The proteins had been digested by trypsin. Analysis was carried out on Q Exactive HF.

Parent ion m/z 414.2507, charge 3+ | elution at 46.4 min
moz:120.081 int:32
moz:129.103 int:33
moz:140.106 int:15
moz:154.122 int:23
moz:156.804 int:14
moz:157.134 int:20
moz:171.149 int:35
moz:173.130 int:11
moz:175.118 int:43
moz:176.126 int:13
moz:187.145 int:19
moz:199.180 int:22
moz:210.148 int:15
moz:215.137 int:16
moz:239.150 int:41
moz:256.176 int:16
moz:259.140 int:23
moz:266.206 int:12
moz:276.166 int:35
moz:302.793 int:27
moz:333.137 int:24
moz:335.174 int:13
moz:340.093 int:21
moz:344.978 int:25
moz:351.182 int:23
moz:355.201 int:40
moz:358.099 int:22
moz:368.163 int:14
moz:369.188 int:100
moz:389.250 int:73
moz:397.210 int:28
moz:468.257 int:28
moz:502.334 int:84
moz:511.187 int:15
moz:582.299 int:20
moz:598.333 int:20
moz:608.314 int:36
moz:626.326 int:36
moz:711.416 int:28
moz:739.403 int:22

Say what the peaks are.
175.118 = y1 +R; 276.166 = y2 +T; 389.250 = y3 +L; 502.334 = y4 +L; 256.176 = b2 +VR; 468.257 = b4 +PD; 626.326 = b6 +GT; 739.403 = b7 +L; 259.140 = y2-17; 239.150 = b2-17; 120.081 = b2-17^2+; 608.314 = b6-18; 598.333 = a6; 711.416 = a7; 187.145 = int TL-28; 215.137 = int TL; 369.188 = int RPD

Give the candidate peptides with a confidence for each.
VRPDGTLLLTR, probability 99%

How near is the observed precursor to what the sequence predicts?
Theoretical m/z = 414.2506, thus error = +0.3 ppm.